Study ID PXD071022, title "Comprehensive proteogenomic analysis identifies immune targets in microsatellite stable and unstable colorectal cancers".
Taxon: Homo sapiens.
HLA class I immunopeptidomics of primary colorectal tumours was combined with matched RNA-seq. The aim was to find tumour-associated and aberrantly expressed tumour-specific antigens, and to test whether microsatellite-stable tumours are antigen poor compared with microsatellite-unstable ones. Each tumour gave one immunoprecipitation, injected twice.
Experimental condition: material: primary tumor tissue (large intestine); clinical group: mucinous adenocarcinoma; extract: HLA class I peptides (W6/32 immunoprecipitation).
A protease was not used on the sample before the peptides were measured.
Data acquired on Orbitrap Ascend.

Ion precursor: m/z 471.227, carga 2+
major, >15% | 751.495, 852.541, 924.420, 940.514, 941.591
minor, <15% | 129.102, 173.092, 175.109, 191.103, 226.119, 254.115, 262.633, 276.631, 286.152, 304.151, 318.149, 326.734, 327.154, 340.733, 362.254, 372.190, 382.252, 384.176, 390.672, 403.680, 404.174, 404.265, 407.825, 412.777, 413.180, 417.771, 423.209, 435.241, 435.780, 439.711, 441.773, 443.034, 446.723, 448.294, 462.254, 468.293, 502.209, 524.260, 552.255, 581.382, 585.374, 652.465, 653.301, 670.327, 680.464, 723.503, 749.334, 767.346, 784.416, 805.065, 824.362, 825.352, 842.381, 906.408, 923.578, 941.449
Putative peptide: REHETNGV
Confidence in the match: 0.99
Chemical formula: C37H60N14O15
Share of listed intensity explained: 19%
Backbone bonds with an ion: 6 of 7
Protein: Signal transducer and activator of transcription 1-alpha/beta (STAT1, P42224)
Position in protein: 180-187
Order not shown by the fragments: R1-E2
Peak labels: 175.109 (y2) | 286.152 (b2) | 423.209 (b3) | 552.255 (b4) | 276.631 (b4²⁺) | 653.301 (b5) | 327.154 (b5²⁺) | 767.346 (b6) | 384.176 (b6²⁺) | 824.362 (b7) | 372.190 (y4-H2O) | 502.209 (y5-NH3) | 318.149 (b5-H2O²⁺) | 749.334 (b6-H2O) | 403.680 (b7-H2O²⁺) | 404.174 (b7-NH3²⁺) | 524.260 (a4) | 941.449 (parent)